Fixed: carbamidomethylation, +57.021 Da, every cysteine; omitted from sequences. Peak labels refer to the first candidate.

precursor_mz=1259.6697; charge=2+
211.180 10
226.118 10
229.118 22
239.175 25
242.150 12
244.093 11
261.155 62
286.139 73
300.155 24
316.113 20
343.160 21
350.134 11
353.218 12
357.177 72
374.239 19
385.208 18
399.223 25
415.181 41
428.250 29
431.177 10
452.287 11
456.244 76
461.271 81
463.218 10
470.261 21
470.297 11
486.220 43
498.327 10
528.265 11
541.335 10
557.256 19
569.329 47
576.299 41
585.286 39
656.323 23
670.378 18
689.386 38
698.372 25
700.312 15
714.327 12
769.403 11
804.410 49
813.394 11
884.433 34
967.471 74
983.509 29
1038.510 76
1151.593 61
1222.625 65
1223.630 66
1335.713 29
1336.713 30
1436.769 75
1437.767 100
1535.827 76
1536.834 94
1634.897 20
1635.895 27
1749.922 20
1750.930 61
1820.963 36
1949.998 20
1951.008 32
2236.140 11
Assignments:
261.155: y2
374.239: y3
461.271: y4
576.299: y5
689.386: y6
804.410: y7
967.471: y8
1038.510: y9
1151.593: y10
1222.625: y11
1335.713: y12
1436.769: y13
1535.827: y14
1634.897: y15
1749.922: y16
1820.963: y17
1949.998: y18
399.223: b4
456.244: b5
569.329: b6
698.372: b7
769.403: b8
884.433: b9
983.509: b10
428.250: a5
541.335: a6
670.378: a7
229.118: int(ID)
286.139: int(IDG)
300.155: int(GLE)
316.113: int(EAD)
350.134: int(AYD)
385.208: int(VIDG)
415.181: int(DGLE)
431.177: int(DIDS)
463.218: int(LAYD)
1223.630: y11 13C
1336.713: y12 13C
1437.767: y13 13C
1536.834: y14 13C
1635.895: y15 13C
1951.008: y18 13C
Putative peptide: AVIDGLEADVVTLALAYDIDSINK
Confidence in the match: 0.98
Modifications: none
Molecular formula: C112H184N26O39
Error: +1.4 ppm
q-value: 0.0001
Precursor neutral mass: 2517.325 Da
Order taken from the database: A1-D4, N23-K24

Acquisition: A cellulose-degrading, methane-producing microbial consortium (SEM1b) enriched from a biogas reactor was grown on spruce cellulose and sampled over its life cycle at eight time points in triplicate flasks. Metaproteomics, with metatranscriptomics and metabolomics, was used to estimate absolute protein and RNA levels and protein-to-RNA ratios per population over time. The sample: organism: SEM1b microbial consortium (Ruminiclostridium thermocellum, Coprothermobacter proteolyticus, Methanothermobacter thermautotrophicus and others); material: cells from culture; medium: spruce cellulose medium; time: 13 h. Digested with trypsin. MS instrument: Q Exactive | fragmentation: HCD.